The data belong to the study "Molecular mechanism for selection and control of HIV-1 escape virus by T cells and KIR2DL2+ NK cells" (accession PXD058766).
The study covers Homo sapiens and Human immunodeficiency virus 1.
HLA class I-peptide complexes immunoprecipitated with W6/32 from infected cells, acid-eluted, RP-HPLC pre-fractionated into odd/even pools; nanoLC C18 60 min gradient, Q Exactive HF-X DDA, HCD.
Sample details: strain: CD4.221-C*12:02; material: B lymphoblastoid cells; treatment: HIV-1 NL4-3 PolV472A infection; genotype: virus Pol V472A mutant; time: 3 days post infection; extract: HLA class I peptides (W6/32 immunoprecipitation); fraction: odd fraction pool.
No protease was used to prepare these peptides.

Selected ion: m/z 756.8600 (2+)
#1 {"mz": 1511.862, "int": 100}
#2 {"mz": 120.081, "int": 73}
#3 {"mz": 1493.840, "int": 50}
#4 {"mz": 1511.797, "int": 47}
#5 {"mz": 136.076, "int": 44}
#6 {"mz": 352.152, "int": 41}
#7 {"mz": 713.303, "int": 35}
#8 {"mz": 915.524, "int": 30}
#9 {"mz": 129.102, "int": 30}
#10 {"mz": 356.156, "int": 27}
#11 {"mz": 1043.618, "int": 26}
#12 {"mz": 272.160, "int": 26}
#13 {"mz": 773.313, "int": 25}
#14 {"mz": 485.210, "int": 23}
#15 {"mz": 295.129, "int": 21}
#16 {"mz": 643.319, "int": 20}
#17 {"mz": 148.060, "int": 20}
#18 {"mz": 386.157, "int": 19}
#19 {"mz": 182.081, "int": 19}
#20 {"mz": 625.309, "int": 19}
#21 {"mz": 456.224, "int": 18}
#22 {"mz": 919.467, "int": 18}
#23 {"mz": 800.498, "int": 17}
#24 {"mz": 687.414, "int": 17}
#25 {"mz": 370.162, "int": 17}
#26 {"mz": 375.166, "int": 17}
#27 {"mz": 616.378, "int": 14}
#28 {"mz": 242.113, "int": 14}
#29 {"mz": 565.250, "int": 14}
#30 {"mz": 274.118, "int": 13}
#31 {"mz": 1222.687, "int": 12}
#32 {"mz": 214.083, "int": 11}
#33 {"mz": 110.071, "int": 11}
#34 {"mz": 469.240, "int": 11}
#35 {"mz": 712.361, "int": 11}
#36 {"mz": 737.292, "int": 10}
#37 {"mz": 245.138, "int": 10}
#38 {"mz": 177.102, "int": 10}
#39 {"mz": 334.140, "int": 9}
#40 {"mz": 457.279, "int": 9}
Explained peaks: y(1) +E 148.060 | y(2) +F 295.129 | y(3) +G 352.152 | b(6) 643.319 | b(8) +IY 919.467 | y(3)-H2O 334.140 | b(6)-H2O 625.309 | H immonium 110.071 | F immonium 120.081 | Y immonium 136.076
Possible sequences:
- SGHFTIIYNQGFE | 0.90
Calculated monoisotopic mass: 1511.7045 Da; Precursor error: +0.6 ppm; Explained intensity: 29%; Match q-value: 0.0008; Source protein: Dipeptidyl peptidase 1 (CTSC, P53634); Location: 81-93; Organism: Homo sapiens; Precursor neutral mass: 1511.705 Da; Order not shown by the fragments: S1-I6, I7-Y8, N9-Q10